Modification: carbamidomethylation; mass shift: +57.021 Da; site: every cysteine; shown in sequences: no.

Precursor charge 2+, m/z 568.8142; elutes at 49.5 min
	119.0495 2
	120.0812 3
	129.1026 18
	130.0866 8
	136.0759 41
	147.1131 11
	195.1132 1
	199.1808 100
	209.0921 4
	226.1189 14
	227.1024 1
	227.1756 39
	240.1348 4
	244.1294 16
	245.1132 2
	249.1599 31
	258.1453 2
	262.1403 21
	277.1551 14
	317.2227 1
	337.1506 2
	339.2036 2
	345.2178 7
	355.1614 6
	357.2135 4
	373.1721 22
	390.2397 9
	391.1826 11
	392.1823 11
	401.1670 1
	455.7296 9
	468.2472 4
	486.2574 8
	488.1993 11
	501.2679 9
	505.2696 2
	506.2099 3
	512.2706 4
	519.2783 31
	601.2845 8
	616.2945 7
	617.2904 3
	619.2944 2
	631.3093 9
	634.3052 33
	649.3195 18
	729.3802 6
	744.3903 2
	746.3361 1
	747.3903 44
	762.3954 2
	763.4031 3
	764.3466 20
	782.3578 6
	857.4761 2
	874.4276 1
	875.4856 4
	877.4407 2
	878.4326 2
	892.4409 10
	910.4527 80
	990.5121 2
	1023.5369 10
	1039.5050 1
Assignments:
y1 +K: 147.1131
y2 +D: 262.1403
y3 +E: 391.1826
y4 +K: 519.2783
y5 +D: 634.3052
y6 +L: 747.3903
y7 +Y: 910.4527
y7++: 455.7296
y8 +L: 1023.5369
y8++: 512.2706
b2 +LL: 227.1756
b3 +Y: 390.2397
b7: 875.4856
b8 +D: 990.5121
y1-H2O: 129.1026
y1-NH3: 130.0866
y2-H2O: 244.1294
y2-NH3: 245.1132
y3-H2O: 373.1721
y4-H2O: 501.2679
y5-H2O: 616.2945
y6-H2O: 729.3802
y7-H2O: 892.4409
b7-H2O: 857.4761
a2: 199.1808
internal-KE-H2O: 240.1348
internal-LY-CO: 249.1599
internal-KE: 258.1453
internal-LY: 277.1551
internal-LDK: 357.2135
internal-YLD: 392.1823
internal-LDKE: 486.2574
internal-DKED: 488.1993
internal-LYLD: 505.2696
immonium Y: 136.0759
Candidates, best first:
* LLYLDKEDK, secure
Chemical formula: C52H85N11O17
Calculated monoisotopic mass: 1135.6125 Da
Precursor error: +1.2 ppm
Intensity explained: 83%
Backbone bonds with an ion: 8 of 8
Precursor neutral mass: 1135.614 Da
Stretches of unproven order: none

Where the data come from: Biological source: Homo sapiens. Frag. method: HCD.